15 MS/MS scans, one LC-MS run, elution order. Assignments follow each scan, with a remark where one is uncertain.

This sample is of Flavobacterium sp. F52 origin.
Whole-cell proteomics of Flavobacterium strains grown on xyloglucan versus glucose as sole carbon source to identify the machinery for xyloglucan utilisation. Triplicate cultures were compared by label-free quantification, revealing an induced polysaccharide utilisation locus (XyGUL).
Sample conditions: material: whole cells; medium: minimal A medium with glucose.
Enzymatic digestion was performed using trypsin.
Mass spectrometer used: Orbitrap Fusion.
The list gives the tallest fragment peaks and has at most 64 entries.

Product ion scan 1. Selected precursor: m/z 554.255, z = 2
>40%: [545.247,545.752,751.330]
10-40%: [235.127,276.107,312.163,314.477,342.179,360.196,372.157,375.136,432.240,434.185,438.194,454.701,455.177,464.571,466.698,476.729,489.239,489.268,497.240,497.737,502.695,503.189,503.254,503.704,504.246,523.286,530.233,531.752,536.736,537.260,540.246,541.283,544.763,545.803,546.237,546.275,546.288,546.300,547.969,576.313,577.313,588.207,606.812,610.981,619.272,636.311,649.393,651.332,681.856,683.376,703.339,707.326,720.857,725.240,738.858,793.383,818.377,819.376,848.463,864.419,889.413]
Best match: QDIDFEQGR (99%)
Calculated mass: 1106.4993 Da | Bond coverage: 5 of 8 | Measured neutral mass: 1106.495 Da
Labelled peaks:
  360.196 y3
  489.239 y4
  636.311 y5
  751.330 y6
  864.419 y7
  619.272 b5
  455.177 b4-NH3
  545.247 prec-H2O++
  545.752 prec-NH3++

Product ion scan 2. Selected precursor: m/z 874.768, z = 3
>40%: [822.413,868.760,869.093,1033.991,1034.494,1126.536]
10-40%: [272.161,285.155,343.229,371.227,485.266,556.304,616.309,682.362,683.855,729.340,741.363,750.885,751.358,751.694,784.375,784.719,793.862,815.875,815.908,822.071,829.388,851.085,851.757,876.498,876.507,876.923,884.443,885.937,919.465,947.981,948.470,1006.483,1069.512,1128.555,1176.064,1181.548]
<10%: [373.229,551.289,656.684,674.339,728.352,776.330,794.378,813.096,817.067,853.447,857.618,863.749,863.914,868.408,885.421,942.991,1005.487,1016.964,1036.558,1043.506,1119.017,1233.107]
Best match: ASIVNAGDGAHEHPTQALLDSYSIR (90%)
Calculated mass: 2621.2834 Da | Bond coverage: 13 of 24 | Protein match: Aspartate carbamoyltransferase (pyrB, A0ABY0LSF1) | Measured neutral mass: 2621.282 Da
Labelled peaks:
  853.447 y7
  682.362 y12++
  750.885 y13++
  919.465 y16++
  947.981 y17++
  1005.487 y18++
  1033.991 y19++
  1069.512 y20++
  1126.536 y21++
  1176.064 y22++
  822.071 y23+++
  851.085 y24+++
  272.161 b3
  371.227 b4
  485.266 b5
  556.304 b6
  728.352 b8
  729.340 b15++
  885.421 b18++
  784.375 b16-H2O++
  876.923 b18-NH3++
  1034.494 b21-NH3++
  868.760 prec-H2O+++
  869.093 prec-NH3+++
  285.155 internal-VNA

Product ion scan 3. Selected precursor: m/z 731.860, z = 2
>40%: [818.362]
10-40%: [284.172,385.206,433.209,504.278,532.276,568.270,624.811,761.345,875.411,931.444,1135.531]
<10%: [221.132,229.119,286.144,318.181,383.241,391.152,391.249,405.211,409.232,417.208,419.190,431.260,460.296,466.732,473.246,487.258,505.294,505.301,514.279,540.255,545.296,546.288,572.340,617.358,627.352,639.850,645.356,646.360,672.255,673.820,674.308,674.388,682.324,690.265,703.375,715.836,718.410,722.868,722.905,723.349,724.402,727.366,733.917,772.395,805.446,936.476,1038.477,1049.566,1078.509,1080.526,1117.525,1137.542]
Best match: VDLGFIGSC[+57.0215]MVHK (99%)
Calculated mass: 1461.7108 Da | Bond coverage: 11 of 12 | Measured neutral mass: 1461.705 Da
Labelled peaks:
  284.172 y2
  383.241 y3
  514.279 y4
  674.308 y5
  761.345 y6
  818.362 y7
  931.444 y8
  1078.509 y9
  1135.531 y10
  568.270 y10++
  624.811 y11++
  682.324 y12++
  385.206 b4
  532.276 b5
  645.356 b6
  1117.525 y10-H2O
  673.820 y12-NH3++
  627.352 b6-H2O
  504.278 a5
  723.349 prec-NH3++
  229.119 internal-DL
  318.181 internal-LGF
  405.211 internal-FIGS
  431.260 internal-LGFI
  433.209 internal-DLGF

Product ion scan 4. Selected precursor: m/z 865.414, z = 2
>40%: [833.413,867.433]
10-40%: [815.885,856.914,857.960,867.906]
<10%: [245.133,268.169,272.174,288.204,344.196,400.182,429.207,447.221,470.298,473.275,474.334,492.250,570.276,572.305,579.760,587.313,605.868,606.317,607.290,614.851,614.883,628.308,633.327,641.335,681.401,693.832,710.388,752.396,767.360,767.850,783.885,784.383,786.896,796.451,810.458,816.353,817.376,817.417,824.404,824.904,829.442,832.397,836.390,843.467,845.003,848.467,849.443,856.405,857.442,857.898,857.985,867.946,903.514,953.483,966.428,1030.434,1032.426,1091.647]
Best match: VPFLDKEFM[+15.9949]DVAM[+15.9949]R (99%)
Calculated mass: 1728.8215 Da | Bond coverage: 7 of 13 | Measured neutral mass: 1728.813 Da
Labelled peaks:
  607.290 y5
  1030.434 y8
  579.760 y9++
  693.832 y11++
  767.360 y12++
  815.885 y13++
  344.196 b3
  572.305 b5
  829.442 b7
  783.885 y13-CH4SO++
  856.405 prec-H2O++
  856.914 prec-NH3++
  784.383 y13-CH4SO++ M+1

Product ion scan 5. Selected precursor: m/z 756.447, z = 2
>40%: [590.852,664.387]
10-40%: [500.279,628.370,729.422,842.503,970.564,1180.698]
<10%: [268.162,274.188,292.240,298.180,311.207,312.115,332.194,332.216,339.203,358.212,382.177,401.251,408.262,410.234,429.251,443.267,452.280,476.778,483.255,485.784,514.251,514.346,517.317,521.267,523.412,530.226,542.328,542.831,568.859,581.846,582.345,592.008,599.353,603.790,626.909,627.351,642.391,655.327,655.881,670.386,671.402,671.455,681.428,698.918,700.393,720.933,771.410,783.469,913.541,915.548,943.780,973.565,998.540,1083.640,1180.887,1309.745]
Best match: ALFPIGALTKPEVR (99%)
Calculated mass: 1510.8871 Da | Bond coverage: 11 of 13 | Protein match: tRNA-specific 2-thiouridylase MnmA (mnmA, A0ABN0DNL8) | Measured neutral mass: 1510.879 Da
Labelled peaks:
  274.188 y2
  500.279 y4
  628.370 y5
  729.422 y6
  842.503 y7
  913.541 y8
  970.564 y9
  485.784 y9++
  1083.640 y10
  1180.698 y11
  590.852 y11++
  664.387 y12++
  720.933 y13++
  332.194 b3
  429.251 b4
  542.328 b5
  599.353 b6
  670.386 b7
  783.469 b8
  483.255 y4-NH3
  476.778 y9-H2O++
  581.846 y11-H2O++
  582.345 y11-NH3++
  1309.745 y12-H2O
  655.881 y12-NH3++
  401.251 a4
  642.391 a7
  268.162 internal-PIG
  339.203 internal-PIGA
  358.212 internal-LFP
  452.280 internal-PIGAL

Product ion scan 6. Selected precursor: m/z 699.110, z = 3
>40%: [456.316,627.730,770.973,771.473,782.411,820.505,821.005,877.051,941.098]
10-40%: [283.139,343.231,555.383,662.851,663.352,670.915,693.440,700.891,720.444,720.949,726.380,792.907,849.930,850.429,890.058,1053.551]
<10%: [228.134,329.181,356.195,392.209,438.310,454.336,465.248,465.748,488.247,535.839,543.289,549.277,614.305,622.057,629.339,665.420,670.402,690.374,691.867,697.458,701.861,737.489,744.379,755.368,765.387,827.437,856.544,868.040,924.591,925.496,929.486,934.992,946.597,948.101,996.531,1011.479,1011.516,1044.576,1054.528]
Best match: TLKLVTVTITTARPGIIIGK (99%)
Calculated mass: 2094.3140 Da | Bond coverage: 12 of 19 | Measured neutral mass: 2094.308 Da
Labelled peaks:
  697.458 y7
  924.591 y9
  670.915 y13++
  720.444 y14++
  770.973 y15++
  820.505 y16++
  877.051 y17++
  941.098 y18++
  627.730 y18+++
  343.231 b3
  456.316 b4
  555.383 b5
  856.544 b8
  535.839 b10++
  890.058 b17++
  946.597 b18++
  868.040 y17-H2O++
  438.310 b4-H2O
  737.489 b7-H2O
  693.440 prec-NH3+++
  454.336 internal-LKLV
  720.949 y14++ M+1
  771.473 y15++ M+1
  821.005 y16++ M+1

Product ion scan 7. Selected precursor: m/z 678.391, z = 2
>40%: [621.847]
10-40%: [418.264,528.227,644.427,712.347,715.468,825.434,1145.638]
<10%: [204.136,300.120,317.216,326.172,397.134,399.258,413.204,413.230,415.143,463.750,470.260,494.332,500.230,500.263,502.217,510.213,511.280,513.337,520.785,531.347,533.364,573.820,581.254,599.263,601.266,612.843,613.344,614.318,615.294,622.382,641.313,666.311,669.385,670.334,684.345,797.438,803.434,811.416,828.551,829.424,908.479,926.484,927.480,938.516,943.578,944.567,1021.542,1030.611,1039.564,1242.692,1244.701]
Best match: IPDSGKNAVITIK (90%)
Calculated mass: 1354.7820 Da | Bond coverage: 5 of 12 | Measured neutral mass: 1354.767 Da
Labelled peaks:
  644.427 y6
  943.578 y9
  1030.611 y10
  1145.638 y11
  1242.692 y12
  621.847 y12++
  326.172 b3
  413.204 b4
  712.347 b7
  612.843 y12-H2O++
  613.344 y12-NH3++
  669.385 prec-H2O++

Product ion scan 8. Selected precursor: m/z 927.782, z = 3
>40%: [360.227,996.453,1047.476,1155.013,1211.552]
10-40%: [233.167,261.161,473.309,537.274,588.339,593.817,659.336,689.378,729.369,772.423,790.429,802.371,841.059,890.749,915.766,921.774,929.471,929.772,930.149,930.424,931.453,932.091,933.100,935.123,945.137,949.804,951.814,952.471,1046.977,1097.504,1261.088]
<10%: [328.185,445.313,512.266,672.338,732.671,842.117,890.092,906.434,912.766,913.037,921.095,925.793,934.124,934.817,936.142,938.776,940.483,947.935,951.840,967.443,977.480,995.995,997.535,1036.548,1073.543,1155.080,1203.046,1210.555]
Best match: LFVIDTTPFSDDEDLPSEEQKDLK (90%)
Calculated mass: 2780.3280 Da | Bond coverage: 9 of 23 | Protein match: Peptide deformylase (def, A0A1G5DVI7) | Measured neutral mass: 2780.324 Da
Labelled peaks:
  1073.543 y9
  537.274 y9++
  593.817 y10++
  947.935 y16++
  996.453 y17++
  1046.977 y18++
  1097.504 y19++
  1155.013 y20++
  1211.552 y21++
  1261.088 y22++
  841.059 y22+++
  261.161 b2
  360.227 b3
  473.309 b4
  588.339 b5
  689.378 b6
  790.429 b7
  1203.046 y21-NH3++
  772.423 b7-H2O
  233.167 a2
  445.313 a4
  921.774 prec-H2O+++
  328.185 internal-VID

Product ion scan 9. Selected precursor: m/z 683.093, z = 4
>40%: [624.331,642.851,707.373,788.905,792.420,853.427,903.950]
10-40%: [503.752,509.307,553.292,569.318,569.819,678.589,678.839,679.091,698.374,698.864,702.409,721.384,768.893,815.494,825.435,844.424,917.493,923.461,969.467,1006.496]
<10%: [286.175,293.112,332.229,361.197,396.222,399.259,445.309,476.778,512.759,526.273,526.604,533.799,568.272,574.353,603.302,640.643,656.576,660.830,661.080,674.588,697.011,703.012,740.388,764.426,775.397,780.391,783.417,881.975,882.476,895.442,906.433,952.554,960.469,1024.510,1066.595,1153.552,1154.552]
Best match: APLNLDPAMTEYEFANHIQELGKK (90%); alternatively PALNLDPAMTEYEFANHIQELGKK (10%)
The order of two neighbouring residues is in doubt.
Calculated mass: 2728.3531 Da | Bond coverage: 18 of 23 | Protein match: Glycine dehydrogenase (decarboxylating) (gcvP, A0AAC9D079) | Measured neutral mass: 2728.343 Da
Labelled peaks for the leading candidate:
  332.229 y3
  445.309 y4
  574.353 y5
  702.409 y6
  815.494 y7
  952.554 y8
  476.778 y8++
  1066.595 y9
  533.799 y9++
  569.318 y10++
  642.851 y11++
  707.373 y12++
  788.905 y13++
  526.273 y13+++
  853.427 y14++
  903.950 y15++
  969.467 y16++
  396.222 b4
  509.307 b5
  624.331 b6
  721.384 b7
  792.420 b8
  923.461 b9
  1024.510 b10
  1153.552 b11
  698.374 y12-H2O++
  698.864 y12-NH3++
  780.391 y13-NH3++
  844.424 y14-H2O++
  895.442 y15-NH3++
  960.469 y16-H2O++
  775.397 b8-NH3
  906.433 b9-NH3
  1006.496 b10-H2O
  764.426 a8
  678.589 prec-H2O++++
  678.839 prec-NH3++++
  293.112 internal-EY
  553.292 internal-PLNLD
  526.604 y13+++ M+1
  569.819 y10++ M+1
  679.091 prec-NH3++++ M+1
  1154.552 b11 M+1

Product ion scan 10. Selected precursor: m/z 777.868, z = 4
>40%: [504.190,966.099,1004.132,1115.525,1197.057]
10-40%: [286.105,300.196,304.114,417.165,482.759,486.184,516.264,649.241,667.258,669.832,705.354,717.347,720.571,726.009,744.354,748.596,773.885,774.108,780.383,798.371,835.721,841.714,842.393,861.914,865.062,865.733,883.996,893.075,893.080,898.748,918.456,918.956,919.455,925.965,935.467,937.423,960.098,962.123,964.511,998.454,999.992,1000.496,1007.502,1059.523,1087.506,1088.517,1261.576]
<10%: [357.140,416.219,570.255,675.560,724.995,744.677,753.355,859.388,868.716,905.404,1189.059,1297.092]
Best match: VISDTAEYGC[+57.0215]YLFDHAC[+57.0215]KPLLTEFMK (90%)
Calculated mass: 3107.4443 Da | Bond coverage: 6 of 25 | Protein match: Ketol-acid reductoisomerase (NADP(+)) (ilvC, A0AAC9D509) | Measured neutral mass: 3107.443 Da
Labelled peaks:
  1115.525 y18++
  1197.057 y19++
  798.371 y19+++
  1261.576 y20++
  1297.092 y21++
  865.062 y21+++
  898.748 y22+++
  966.099 y24+++
  516.264 b5
  304.114 internal-SDT

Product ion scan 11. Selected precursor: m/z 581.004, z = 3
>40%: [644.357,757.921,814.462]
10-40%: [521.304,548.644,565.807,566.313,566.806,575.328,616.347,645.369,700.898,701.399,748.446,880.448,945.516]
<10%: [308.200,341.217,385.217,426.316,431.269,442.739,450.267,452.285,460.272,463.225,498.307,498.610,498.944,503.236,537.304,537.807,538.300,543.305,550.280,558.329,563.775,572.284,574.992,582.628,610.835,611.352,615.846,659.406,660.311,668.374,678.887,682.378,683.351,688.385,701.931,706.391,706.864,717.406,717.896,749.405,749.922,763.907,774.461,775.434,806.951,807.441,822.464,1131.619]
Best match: ILNLGVSVEKVEEALK (99%)
Calculated mass: 1740.0033 Da | Bond coverage: 9 of 15 | Measured neutral mass: 1739.990 Da
Labelled peaks:
  460.272 y4
  688.385 y6
  945.516 y8
  1131.619 y10
  566.313 y10++
  615.846 y11++
  644.357 y12++
  700.898 y13++
  757.921 y14++
  814.462 y15++
  341.217 b3
  572.284 y5-NH3
  749.405 y14-NH3++
  575.328 prec-NH3+++
  616.347 y11++ M+1
  701.399 y13++ M+1

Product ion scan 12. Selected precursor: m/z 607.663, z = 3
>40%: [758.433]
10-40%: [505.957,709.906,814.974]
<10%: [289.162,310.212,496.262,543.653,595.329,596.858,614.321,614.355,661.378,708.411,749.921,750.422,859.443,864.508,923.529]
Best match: FNPLINEWVLVSPHR (60%)
Measured neutral mass: 1819.967 Da
Labelled peaks:
  496.262 y4
  595.329 y5
  708.411 y6
  289.162 y5-H2O++

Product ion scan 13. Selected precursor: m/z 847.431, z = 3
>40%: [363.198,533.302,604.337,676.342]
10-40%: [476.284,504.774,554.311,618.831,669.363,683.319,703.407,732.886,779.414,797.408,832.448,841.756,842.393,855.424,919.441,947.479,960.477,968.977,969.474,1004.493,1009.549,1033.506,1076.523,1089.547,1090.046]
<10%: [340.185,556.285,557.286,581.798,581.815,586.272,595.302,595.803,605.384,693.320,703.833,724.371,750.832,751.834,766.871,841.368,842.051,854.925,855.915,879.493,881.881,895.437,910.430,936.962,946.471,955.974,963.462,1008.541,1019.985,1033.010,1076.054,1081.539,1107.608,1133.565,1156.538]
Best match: NVRGELPLEVEDLEDEVAGLSTR (99%)
Calculated mass: 2539.2766 Da | Bond coverage: 15 of 22 | Measured neutral mass: 2539.271 Da
Labelled peaks:
  363.198 y3
  476.284 y4
  533.302 y5
  604.337 y6
  703.407 y7
  832.448 y8
  947.479 y9
  1076.523 y10
  595.302 y11++
  766.871 y14++
  556.285 b5
  669.363 b6
  879.493 b8
  1008.541 b9
  504.774 b9++
  1107.608 b10
  554.311 b10++
  618.831 b11++
  676.342 b12++
  732.886 b13++
  797.408 b14++
  854.925 b15++
  919.441 b16++
  968.977 b17++
  1004.493 b18++
  1033.010 b19++
  1089.547 b20++
  724.371 b13-NH3++
  910.430 b16-H2O++
  841.756 prec-NH3+++
  340.185 internal-ELP
  683.319 internal-PLEVED
  595.803 y11++ M+1
  855.424 b15++ M+1
  969.474 b17++ M+1
  1033.506 b19++ M+1
  1090.046 b20++ M+1

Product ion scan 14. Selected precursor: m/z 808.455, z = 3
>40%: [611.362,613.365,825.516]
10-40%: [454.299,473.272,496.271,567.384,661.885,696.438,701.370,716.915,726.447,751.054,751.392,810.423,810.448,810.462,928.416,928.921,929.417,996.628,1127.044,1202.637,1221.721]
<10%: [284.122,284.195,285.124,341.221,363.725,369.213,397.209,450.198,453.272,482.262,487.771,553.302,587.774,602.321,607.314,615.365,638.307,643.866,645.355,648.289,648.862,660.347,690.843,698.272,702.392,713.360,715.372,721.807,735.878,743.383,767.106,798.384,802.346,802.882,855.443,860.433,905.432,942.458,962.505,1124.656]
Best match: VLAGILENYQTPEGIVIPEVLR (50%); alternatively VLAGIIENYQTPEGIVIPEVLR (50%)
The sequence fits with Ile and with Leu.
Measured neutral mass: 2422.343 Da
Labelled peaks for the leading candidate:
  613.365 y5
  726.447 y6
  363.725 y6++
  825.516 y7
  1124.656 y10
  1221.721 y11
  611.362 y11++
  661.885 y12++
  284.195 b3
  341.221 b4
  454.299 b5
  567.384 b6
  810.462 b8
  1202.637 b11
  716.915 y13-H2O++
  284.122 internal-PEG
  397.209 internal-PEGI

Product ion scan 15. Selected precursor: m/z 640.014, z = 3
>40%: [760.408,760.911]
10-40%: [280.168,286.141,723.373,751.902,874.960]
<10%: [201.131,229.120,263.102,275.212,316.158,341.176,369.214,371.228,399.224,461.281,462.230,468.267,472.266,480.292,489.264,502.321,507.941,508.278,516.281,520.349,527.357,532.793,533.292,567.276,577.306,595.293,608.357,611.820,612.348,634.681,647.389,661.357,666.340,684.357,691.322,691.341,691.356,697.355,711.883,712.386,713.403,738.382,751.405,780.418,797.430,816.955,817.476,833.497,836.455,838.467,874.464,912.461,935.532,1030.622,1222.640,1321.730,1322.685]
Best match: GLDLPTVASEVLDFWKK (99%)
Calculated mass: 1917.0248 Da | Bond coverage: 13 of 16 | Measured neutral mass: 1917.020 Da
Labelled peaks:
  275.212 y2
  461.281 y3
  608.357 y4
  723.373 y5
  836.455 y6
  935.532 y7
  468.267 y7++
  532.793 y8++
  1222.640 y10
  611.820 y10++
  1321.730 y11
  661.357 y11++
  711.883 y12++
  760.408 y13++
  816.955 y14++
  874.464 y15++
  286.141 b3
  399.224 b4
  751.405 y13-H2O++
  751.902 y13-NH3++
  371.228 a4
  263.102 internal-DF
  369.214 internal-PTVA
  533.292 y8++ M+1
  760.911 y13++ M+1